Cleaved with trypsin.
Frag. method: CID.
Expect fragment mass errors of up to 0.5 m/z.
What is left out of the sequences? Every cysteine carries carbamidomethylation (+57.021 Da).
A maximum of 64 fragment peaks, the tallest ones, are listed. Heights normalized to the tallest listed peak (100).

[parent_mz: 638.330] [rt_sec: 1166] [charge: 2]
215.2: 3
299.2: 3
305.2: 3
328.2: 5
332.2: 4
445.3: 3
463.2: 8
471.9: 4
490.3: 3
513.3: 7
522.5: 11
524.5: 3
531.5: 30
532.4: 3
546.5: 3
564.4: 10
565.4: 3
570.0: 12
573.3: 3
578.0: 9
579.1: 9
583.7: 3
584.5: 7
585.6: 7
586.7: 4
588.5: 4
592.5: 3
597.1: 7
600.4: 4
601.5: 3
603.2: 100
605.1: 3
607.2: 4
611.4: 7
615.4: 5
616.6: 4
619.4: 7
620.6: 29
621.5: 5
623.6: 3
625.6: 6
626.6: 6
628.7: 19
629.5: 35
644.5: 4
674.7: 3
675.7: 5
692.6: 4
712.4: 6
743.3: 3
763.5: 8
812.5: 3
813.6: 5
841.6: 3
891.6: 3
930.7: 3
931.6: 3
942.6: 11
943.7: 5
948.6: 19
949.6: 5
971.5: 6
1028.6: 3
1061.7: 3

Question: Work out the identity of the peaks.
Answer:
305.2 → y3
463.2 → y5
564.4 → y6
692.6 → y7
763.5 → y8
891.6 → y9
948.6 → y10
1061.7 → y11
531.5 → y11(2+)
215.2 → b2
328.2 → b3
513.3 → b5
584.5 → b6
712.4 → b7
813.6 → b8
971.5 → b10
1028.6 → b11
445.3 → y5-H2O
522.5 → y11-H2O(2+)
570.0 → b12-H2O(2+)
629.5 → parent-H2O(2+)
565.4 → y6 isotope
949.6 → y10 isotope

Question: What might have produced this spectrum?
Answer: DVIGQAQTGTGKT
Confidence in the match: 99%

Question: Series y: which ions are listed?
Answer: y3, y5, y6, y7, y8, y9, y10 and y11.